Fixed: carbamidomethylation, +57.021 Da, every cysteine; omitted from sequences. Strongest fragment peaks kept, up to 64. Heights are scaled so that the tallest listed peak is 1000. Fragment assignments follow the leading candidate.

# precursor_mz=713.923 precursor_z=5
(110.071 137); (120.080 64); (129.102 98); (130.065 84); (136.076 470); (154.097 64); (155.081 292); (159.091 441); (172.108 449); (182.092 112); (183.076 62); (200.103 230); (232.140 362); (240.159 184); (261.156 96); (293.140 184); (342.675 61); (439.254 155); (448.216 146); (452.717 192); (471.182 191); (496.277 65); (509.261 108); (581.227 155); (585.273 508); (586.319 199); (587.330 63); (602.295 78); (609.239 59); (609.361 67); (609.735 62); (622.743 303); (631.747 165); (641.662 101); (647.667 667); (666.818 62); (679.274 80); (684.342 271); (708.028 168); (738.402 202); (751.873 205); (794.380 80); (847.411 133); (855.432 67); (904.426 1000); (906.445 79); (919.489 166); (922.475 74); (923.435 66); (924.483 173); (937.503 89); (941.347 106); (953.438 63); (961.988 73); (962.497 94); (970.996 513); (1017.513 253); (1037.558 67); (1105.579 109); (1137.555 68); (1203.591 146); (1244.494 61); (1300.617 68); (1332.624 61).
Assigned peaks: {"y(2)": 261.156, "y(5)": 586.319, "y(8)": 953.438, "y(10)": 1137.555, "y(11)": 1300.617, "y(14)++": 794.380, "b(8)": 941.347, "b(8)++": 471.182, "b(10)++": 581.227, "b(11)++": 631.747, "y(1)-H2O": 129.102, "b(11)-H2O": 1244.494, "b(11)-H2O++": 622.743, "imm. H": 110.071, "imm. F": 120.080, "imm. Y": 136.076}
Peptide: HMHFDGTDYGTLLSQQM(ox)GMVYALDHDPVENK (confidence 0.75); HMHFDGTDYGTLLSQQMGM(ox)VYALDHDPVENK (confidence 0.15)
These differ only in where the modification sits.
Protein match: Pro-epidermal growth factor (EGF, P01133) | Observed mass: 3564.579 Da

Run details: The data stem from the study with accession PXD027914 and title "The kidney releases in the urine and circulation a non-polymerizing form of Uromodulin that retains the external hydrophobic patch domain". Taxon: Homo sapiens. Proteins were cut into peptides with trypsin. Fragmented using HCD.